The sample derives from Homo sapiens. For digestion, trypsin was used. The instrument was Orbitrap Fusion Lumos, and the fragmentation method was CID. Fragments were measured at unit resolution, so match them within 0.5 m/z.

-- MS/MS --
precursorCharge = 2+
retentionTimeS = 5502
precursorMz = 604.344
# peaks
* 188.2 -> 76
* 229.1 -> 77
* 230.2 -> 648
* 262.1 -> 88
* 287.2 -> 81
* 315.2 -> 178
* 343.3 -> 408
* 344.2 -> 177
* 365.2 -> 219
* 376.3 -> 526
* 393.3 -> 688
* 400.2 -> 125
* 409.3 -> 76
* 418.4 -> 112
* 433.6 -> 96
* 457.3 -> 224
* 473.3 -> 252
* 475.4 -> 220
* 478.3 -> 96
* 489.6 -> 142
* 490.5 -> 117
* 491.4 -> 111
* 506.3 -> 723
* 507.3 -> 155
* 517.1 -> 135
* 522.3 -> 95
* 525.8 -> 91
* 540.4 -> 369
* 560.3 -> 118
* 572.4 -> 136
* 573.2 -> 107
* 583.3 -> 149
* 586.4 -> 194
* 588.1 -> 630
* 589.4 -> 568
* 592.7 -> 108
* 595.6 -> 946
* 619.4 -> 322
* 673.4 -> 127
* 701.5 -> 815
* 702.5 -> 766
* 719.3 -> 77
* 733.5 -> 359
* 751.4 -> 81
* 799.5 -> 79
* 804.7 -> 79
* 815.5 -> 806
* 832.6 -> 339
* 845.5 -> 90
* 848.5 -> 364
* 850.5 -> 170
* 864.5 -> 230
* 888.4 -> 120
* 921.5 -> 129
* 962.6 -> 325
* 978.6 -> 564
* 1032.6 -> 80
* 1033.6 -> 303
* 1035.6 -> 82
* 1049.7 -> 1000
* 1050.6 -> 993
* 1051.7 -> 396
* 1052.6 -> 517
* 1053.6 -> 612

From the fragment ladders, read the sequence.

With a charge of 2+, the precursor at m/z 604.344 amounts to 1206.673 Da as a neutral molecule.

y ladder, read from the C-terminal end, beginning with water plus a proton (19.018):
y ion 507.3: +488.3 = perhaps K(+229.16) + M (order unknown)
y ion 864.5: +357.2 = maybe K(+229.16)
y ion 921.5: +57.0 = G
MH+ - last y ion: 286.2 = G with the terminal +229.16

The b ladder begins at 1.007 (a proton) and is read from the N-terminus:
b1 287.2: +286.2 = G with the terminal +229.16
b2 344.2: +57.0 = G
b ion 701.5: +357.3 = maybe K(+229.16)
b ion 848.5: +147.0 = F
b ion 962.6: +114.1 = N
b ion 1033.6: +71.0 = A
Step from the final b ion to the whole peptide (MH+ - H2O): 156.1 = R

From these steps alone: [TMT6plex]-GG[gap 357.3]FNAR.

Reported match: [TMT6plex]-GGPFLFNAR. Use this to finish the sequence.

Gap 357.3 -> PFL (357.205)
The whole peptide comes to 1206.671 Da, against 1206.673 measured.

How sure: almost certain, 99%
Peaks accounted for: 507.3 (y4+), 864.5 (y7+ +PFL), 921.5 (y8+ +G), 287.2 (b1+ +[TMT6plex]-G), 344.2 (b2+ +G), 701.5 (b5+ +PFL), 848.5 (b6+ +F), 962.6 (b7+ +N), 1033.6 (b8+ +A), 229.1 (y2-NH3+), 673.4 (a5+), 595.6 (parent-H2O++)